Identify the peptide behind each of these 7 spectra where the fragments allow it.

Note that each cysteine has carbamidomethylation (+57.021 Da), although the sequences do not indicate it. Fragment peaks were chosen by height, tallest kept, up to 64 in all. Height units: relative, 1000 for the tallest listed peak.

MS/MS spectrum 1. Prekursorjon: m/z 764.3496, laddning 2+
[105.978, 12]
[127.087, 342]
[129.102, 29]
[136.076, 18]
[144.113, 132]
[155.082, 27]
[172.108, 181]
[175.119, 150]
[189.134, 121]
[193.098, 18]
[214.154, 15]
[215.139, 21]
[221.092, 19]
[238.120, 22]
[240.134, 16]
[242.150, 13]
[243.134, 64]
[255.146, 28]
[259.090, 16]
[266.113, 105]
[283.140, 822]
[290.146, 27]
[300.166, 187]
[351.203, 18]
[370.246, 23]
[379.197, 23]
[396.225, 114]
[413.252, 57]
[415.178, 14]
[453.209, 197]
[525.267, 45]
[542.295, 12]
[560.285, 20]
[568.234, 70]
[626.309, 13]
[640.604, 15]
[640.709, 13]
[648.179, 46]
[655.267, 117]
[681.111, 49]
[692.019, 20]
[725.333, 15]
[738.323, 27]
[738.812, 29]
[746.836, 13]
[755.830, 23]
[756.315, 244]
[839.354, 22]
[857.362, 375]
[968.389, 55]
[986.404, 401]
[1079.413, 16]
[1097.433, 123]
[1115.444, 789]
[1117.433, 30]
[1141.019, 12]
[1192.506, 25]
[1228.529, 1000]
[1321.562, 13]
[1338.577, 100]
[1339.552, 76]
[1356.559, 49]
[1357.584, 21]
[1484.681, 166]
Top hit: K(carb)QIEETTSDYDR - very likely
Protein's organism: Pseudomonas aeruginosa
Ion assignments: 1228.529: y10+; 283.140: b2-NH3+; 1115.444: y9+; 986.404: y8+; 857.362: y7+; 756.315: y6+; 453.209: y3+; 300.166: b2+; 175.119: y1+; 144.113: a1+; 1097.433: y9-H2O+; 655.267: y5+; 396.225: b3-NH3+; 1338.577: y11-H2O+; 1339.552: y11-NH3+; 568.234: y4+; 243.134: int. IE; 413.252: b3+; 968.389: y8-H2O+; 525.267: b4-NH3+; 290.146: y2+; 755.830: parent-NH3++; 839.354: y7-H2O+; 215.139: int. IE-CO; 136.076: Y immonium; 259.090: int. EE; 214.154: int. QI-CO; 242.150: int. QI; 542.295: b4+

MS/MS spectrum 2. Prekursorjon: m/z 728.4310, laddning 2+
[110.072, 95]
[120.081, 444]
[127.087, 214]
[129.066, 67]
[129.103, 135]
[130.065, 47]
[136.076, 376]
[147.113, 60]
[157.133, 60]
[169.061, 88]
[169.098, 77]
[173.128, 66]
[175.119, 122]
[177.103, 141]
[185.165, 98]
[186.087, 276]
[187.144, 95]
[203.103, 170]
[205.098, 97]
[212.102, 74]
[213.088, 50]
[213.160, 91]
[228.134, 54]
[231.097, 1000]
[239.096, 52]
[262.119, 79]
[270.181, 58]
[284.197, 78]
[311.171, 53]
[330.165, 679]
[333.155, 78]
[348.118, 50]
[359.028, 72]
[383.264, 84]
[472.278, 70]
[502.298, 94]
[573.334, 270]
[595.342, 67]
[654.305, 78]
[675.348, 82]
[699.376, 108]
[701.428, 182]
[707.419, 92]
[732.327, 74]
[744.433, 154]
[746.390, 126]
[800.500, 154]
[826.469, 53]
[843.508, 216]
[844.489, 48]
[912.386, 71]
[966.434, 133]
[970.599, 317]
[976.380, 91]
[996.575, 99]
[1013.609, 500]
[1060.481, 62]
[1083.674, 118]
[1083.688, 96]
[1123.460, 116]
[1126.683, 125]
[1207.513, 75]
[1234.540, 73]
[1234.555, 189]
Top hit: TEVLGLVK(carb)AQQVK - very likely
Protein's organism: Pseudomonas aeruginosa
Ion assignments: 231.097: b2+; 330.165: b3+; 1013.609: y9+; 573.334: y5+; 843.508: y7+; 203.103: a2+; 744.433: y6+; 129.103: y1-H2O+; 1126.683: y10+; 996.575: y9-NH3+; 502.298: y4+; 383.264: int. VLGL; 284.197: int. LGL; 595.342: b6-H2O+; 147.113: y1+; 270.181: int. VLG; 826.469: y7-NH3+; 213.088: b2-H2O+

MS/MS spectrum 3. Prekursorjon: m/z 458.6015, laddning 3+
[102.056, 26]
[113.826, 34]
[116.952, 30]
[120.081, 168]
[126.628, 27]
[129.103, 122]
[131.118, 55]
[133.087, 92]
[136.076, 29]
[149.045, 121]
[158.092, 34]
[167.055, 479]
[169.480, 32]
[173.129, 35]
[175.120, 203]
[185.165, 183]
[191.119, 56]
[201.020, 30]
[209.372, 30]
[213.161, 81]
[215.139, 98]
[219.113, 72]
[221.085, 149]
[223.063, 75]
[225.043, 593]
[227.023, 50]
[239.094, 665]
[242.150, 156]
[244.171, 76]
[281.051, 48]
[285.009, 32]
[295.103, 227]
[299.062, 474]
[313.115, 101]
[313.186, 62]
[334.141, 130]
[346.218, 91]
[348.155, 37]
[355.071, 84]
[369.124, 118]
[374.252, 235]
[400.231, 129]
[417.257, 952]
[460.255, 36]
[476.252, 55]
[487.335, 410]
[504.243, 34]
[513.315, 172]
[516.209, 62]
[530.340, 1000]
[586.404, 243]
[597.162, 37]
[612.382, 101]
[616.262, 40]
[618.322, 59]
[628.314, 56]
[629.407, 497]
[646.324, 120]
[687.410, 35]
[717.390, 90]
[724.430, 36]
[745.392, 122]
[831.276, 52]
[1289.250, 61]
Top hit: LQAFEGVVIAK(carb)R - very likely
Protein's organism: Pseudomonas aeruginosa
Ion assignments: 530.340: y4+; 417.257: y3+; 629.407: y5+; 175.120: y1+; 513.315: y4-NH3+; 120.081: F immonium; 242.150: b2+; 334.141: int. FEG; 400.231: y3-NH3+; 745.392: b7+; 646.324: b6+; 612.382: y5-NH3+; 346.218: y2+; 717.390: a7+; 313.186: b3+; 618.322: a6+; 628.314: b6-H2O+; 348.155: int. AFE; 460.255: b4+; 158.092: y1-NH3+; 102.056: E immonium

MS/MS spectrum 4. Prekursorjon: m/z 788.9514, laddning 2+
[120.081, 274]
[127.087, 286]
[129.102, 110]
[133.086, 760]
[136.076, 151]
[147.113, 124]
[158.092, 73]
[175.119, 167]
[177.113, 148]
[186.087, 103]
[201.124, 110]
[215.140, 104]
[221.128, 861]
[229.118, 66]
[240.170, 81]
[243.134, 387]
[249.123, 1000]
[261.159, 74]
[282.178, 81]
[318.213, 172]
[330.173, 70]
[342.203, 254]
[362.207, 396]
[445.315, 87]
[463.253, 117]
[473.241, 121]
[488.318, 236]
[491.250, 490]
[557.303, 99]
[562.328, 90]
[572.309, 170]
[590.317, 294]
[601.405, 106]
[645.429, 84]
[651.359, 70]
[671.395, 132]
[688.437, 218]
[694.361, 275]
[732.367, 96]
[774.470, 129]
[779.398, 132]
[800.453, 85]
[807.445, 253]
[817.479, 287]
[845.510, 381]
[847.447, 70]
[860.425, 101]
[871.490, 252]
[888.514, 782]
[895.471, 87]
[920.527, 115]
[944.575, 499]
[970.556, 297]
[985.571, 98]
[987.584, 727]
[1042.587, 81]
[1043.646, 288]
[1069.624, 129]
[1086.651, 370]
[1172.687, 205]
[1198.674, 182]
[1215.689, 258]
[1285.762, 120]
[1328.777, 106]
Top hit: TFLEVVAESLGLK(carb)K - very likely
Protein's organism: Pseudomonas aeruginosa
Ion assignments: 249.123: b2+; 221.128: a2+; 888.514: y8+; 987.584: y9+; 491.250: b4+; 362.207: b3+; 243.134: int. LE; 1086.651: y10+; 970.556: y9-NH3+; 590.317: b5+; 817.479: y7+; 120.081: F immonium; 1215.689: y11+; 342.203: int. LEV; 871.490: y8-NH3+; 488.318: y4+; 688.437: y6+; 1198.674: y11-NH3+; 318.213: y2+; 572.309: b5-H2O+; 1069.624: y10-NH3+; 147.113: y1+; 473.241: b4-H2O+; 463.253: a4+; 129.102: y1-H2O+; 201.124: int. SL; 601.405: y5+; 1328.777: y12+; 215.140: int. LE-CO; 800.453: y7-NH3+; 261.159: int. FL; 229.118: int. EV

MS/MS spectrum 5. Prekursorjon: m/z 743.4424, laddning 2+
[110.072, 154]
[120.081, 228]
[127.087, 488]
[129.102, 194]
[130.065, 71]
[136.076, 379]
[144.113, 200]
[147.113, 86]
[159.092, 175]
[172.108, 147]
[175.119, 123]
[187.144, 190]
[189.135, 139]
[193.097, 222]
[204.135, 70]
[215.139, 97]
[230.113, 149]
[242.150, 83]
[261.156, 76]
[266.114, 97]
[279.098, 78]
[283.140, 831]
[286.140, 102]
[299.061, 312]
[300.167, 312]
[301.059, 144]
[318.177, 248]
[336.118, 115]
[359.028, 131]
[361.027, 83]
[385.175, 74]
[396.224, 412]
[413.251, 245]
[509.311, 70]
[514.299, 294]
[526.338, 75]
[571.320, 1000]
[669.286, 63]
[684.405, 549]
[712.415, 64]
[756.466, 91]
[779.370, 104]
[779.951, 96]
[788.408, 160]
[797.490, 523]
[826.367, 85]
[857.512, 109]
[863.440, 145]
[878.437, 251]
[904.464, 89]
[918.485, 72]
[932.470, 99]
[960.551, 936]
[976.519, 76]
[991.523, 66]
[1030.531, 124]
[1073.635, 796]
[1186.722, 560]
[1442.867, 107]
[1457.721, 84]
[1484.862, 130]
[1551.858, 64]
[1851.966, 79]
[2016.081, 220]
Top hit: K(carb)QILYLLGPVGGGK - very likely
Ion assignments: 571.320: y7+; 960.551: y10+; 283.140: b2-NH3+; 1073.635: y11+; 1186.722: y12+; 684.405: y8+; 797.490: y9+; 396.224: b3-NH3+; 136.076: Y immonium; 300.167: b2+; 514.299: y6+; 318.177: y4+; 413.251: b3+; 144.113: a1+; 129.102: y1-H2O+; 147.113: y1+; 242.150: int. QI; 261.156: y3+; 526.338: b4+; 509.311: b4-NH3+; 204.135: y2+

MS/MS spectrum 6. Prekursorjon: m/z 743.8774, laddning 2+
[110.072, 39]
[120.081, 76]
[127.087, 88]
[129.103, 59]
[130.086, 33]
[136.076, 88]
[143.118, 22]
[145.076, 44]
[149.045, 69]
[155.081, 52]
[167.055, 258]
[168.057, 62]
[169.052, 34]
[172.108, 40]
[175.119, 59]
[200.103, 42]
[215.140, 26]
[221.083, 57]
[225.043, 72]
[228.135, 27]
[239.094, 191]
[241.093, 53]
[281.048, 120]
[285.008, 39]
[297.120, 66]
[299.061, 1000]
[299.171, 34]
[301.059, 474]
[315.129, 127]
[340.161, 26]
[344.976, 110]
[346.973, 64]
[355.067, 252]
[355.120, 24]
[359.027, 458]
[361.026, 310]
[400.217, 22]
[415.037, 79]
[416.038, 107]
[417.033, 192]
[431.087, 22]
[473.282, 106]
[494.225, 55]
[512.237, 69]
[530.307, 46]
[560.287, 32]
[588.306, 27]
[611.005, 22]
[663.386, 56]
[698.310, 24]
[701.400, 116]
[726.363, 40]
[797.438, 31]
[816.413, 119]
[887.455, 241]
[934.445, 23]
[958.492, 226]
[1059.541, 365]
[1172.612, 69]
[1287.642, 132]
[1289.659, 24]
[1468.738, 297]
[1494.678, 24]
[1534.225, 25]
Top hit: no reliable match

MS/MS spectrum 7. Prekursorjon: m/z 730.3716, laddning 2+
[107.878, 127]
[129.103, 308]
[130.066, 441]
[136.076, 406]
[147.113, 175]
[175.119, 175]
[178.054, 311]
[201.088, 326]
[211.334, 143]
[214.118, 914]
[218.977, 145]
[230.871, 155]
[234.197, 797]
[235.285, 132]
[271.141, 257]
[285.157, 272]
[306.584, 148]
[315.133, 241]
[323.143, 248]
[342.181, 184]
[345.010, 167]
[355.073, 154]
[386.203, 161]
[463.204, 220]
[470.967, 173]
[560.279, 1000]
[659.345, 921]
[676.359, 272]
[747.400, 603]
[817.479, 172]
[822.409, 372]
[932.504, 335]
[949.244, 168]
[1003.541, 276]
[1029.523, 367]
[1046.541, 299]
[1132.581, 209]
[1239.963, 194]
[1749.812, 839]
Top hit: GGVAEADIATQEK(carb)K - toss-up
Ion assignments: 659.345: y5-NH3+; 214.118: b3+; 747.400: y6+; 1029.523: y9-NH3+; 129.103: y1-H2O+; 1046.541: y9+; 285.157: b4+; 676.359: y5+; 147.113: y1+

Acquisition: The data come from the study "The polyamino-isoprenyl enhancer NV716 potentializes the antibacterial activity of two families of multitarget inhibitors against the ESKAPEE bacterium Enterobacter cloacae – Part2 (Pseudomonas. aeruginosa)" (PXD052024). Sample organism: Pseudomonas aeruginosa BWHPSA046. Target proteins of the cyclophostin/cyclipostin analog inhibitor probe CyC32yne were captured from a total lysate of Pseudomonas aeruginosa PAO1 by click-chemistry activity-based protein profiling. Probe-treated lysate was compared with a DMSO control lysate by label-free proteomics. Protease used: trypsin. Acquisition was done on Q Exactive Plus. Multiply charged fragments may be listed at their singly charged m/z, since the data were charge-deconvoluted.